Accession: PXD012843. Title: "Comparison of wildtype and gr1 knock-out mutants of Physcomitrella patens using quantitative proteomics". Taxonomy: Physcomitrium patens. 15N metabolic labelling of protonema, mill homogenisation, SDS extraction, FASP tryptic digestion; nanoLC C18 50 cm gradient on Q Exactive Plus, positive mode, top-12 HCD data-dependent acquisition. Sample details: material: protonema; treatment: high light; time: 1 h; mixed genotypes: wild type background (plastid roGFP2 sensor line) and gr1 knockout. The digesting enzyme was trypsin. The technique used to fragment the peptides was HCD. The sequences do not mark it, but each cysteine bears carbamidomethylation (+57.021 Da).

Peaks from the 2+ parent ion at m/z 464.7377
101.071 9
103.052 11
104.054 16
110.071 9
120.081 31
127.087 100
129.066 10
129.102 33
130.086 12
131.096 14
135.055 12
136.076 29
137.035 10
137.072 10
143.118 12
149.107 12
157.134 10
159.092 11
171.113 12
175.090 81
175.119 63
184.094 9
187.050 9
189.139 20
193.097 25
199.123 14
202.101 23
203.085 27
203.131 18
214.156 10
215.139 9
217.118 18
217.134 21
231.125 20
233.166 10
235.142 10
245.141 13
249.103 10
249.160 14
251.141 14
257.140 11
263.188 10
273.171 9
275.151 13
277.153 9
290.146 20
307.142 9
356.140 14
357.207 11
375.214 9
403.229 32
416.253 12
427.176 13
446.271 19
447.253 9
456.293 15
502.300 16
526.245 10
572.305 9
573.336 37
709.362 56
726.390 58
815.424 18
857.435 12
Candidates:
1. AMH[Oxidation]AVLDR (95%)
Mods: oxidation on H3; Chemical formula: C38H65N13O12S; Calculated mass: 927.4596 Da; Precursor mass error: +1.3 ppm; Bonds covered: 7 of 7; Protein match: Ribulose bisphosphate carboxylase large chain (rbcL, P34915); Neutral mass: 927.461 Da; Residues whose order the peaks leave open: none
Fragment assignments: imm(M) (104.05), imm(H) (110.07), a2 (175.09), y1 (175.12), b2 (203.09), y2 (290.15), b3 (356.14), y3 (403.23), b4 (427.18), y4 (502.30), b5 (526.25), y5 (573.34), y6-17 (709.36), y6 (726.39), y7 (857.44)